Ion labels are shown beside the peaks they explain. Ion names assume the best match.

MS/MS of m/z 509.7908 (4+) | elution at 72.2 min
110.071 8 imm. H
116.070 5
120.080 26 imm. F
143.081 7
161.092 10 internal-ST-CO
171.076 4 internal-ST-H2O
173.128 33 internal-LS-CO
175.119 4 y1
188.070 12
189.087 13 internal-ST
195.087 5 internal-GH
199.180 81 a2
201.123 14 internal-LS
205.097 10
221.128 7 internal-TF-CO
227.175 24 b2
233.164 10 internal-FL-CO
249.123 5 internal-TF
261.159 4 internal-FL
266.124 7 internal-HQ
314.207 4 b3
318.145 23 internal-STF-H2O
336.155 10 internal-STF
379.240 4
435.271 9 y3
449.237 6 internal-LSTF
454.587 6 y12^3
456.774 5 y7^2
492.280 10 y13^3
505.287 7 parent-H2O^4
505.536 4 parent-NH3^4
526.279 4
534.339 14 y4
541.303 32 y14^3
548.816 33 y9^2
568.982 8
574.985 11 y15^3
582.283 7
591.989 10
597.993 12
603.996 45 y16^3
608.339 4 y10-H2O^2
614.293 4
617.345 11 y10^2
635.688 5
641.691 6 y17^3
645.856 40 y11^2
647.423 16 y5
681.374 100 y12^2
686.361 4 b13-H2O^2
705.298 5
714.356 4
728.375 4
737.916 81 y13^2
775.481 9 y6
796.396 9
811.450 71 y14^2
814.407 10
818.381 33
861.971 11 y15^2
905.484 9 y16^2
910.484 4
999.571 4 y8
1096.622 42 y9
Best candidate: LLSTFLAGHPSHQLVFLR - very strong, 99%
Chemical formula: C96H150N26O23 | Theoretical neutral mass: 2035.1367 Da | Bonds covered: 16 of 17 | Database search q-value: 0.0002 | Precursor neutral mass: 2035.134 Da

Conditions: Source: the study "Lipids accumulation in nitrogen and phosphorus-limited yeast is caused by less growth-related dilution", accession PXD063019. The study's record names Yarrowia lipolytica and Rhodotorula toruloides. Conditions of this sample: strain: IFO0880; material: cells; method: label-free data-dependent acquisition, Orbitrap Fusion Lumos. Cleaved with trypsin. Fragmentation mode: HCD.